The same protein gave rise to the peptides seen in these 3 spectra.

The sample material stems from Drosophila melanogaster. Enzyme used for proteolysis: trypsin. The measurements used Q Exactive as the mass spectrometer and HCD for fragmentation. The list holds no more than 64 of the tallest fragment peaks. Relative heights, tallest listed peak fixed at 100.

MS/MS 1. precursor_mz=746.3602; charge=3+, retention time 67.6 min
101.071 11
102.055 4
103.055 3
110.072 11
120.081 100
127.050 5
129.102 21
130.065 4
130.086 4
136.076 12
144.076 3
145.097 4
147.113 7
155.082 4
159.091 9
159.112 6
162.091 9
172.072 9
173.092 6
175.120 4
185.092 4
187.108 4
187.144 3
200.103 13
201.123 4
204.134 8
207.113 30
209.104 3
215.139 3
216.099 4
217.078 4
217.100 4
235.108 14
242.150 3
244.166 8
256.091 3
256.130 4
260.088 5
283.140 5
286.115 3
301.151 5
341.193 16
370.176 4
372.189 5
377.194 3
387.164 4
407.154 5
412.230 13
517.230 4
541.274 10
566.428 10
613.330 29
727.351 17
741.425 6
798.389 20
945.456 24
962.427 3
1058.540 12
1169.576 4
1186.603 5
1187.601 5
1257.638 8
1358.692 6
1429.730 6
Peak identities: immonium Q at 101.071; immonium E at 102.055; immonium H at 110.072; immonium F at 120.081; y1-H2O at 129.102; y1-NH3 at 130.086; internal-TA-CO at 145.097; y1 at 147.113; internal-TA-H2O at 155.082; immonium W at 159.091; internal-TA at 173.092; y2-NH3 at 187.108; internal-AQ at 200.103; y2 at 204.134; a2 at 207.113; internal-AH at 209.104; b2-H2O at 217.100; b2 at 235.108; internal-QL at 242.150; internal-SGD at 260.088; internal-TAQ-H2O at 283.140; internal-TAQ at 301.151; y3 at 341.193; internal-TAQA at 372.189; internal-AWE at 387.164; b4 at 407.154; y4 at 412.230; y5 at 541.274; y6 at 727.351; y7 at 798.389; y8 at 945.456; b10-H2O at 962.427; y9 at 1058.540; y10-NH3 at 1169.576; y10 at 1186.603; y10 13C at 1187.601; y11 at 1257.638; y12 at 1358.692; y13 at 1429.730
Best hit: FSGDTTAQATAQLFAWEAHGK [99%]

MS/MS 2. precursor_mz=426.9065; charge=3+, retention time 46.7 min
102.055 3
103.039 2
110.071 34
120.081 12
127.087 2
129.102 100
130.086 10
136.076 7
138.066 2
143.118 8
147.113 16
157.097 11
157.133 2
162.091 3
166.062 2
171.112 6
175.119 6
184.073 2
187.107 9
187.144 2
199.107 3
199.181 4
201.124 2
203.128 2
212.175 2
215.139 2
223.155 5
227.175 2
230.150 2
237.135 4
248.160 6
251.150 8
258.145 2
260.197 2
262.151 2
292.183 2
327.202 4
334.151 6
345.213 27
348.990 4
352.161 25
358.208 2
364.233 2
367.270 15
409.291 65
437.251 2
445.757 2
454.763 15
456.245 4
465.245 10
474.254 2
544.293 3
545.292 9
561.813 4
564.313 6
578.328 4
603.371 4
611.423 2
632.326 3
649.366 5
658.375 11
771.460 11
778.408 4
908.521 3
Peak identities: immonium E at 102.055; immonium H at 110.071; a2 at 129.102; y1-NH3 at 130.086; y1 at 147.113; b2 at 157.097; internal-PT-CO at 171.112; internal-PT at 199.107; internal-LL-CO at 199.181; internal-HL-CO at 223.155; internal-LL at 227.175; y2-H2O at 230.150; internal-VH at 237.135; y2 at 248.160; internal-HL at 251.150; y3-H2O at 327.202; y3 at 345.213; internal-DVH at 352.161; internal-HLL at 364.233; y8-H2O²⁺ at 445.757; y8²⁺ at 454.763; y4-H2O at 456.245; internal-DVHL at 465.245; y4 at 474.254; y5 at 545.292; y10²⁺ at 561.813; y6 at 658.375; y7 at 771.460; y8 at 908.521
Best hit: GVDVHLLAEPTK [99%]

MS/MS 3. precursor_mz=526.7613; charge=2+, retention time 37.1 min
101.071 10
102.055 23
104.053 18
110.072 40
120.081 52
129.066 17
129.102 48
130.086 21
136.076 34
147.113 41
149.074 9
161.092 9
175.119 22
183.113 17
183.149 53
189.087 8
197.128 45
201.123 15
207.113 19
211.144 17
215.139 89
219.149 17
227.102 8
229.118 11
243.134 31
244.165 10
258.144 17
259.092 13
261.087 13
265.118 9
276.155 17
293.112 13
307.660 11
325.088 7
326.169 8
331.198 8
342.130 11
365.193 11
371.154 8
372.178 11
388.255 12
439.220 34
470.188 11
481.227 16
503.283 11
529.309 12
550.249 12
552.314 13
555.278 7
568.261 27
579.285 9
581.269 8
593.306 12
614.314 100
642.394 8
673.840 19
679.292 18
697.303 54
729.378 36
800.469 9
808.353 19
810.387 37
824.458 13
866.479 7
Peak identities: a1 at 102.055; y1-H2O at 129.102; y1-NH3 at 130.086; immonium Y at 136.076; y1 at 147.113; a2 at 215.139; b2 at 243.134; y2-H2O at 258.144; internal-EE at 259.092; internal-EY-CO at 265.118; y2 at 276.155; internal-EY at 293.112; internal-IEE at 372.178; y3 at 439.220; y4-H2O at 550.249; y4 at 568.261; y5-H2O at 679.292; y5 at 697.303; y6 at 810.387
Best hit: EIIEEYEK [99%]

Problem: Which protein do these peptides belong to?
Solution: Pre-mRNA-splicing factor Slu7 (Slu7, Q9VAQ7).

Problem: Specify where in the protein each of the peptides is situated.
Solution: EIIEEYEK (178-185), FSGDTTAQATAQLFAWEAHGK (288-308), GVDVHLLAEPTK (309-320).

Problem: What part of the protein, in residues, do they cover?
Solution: 7% (41 of 574 residues).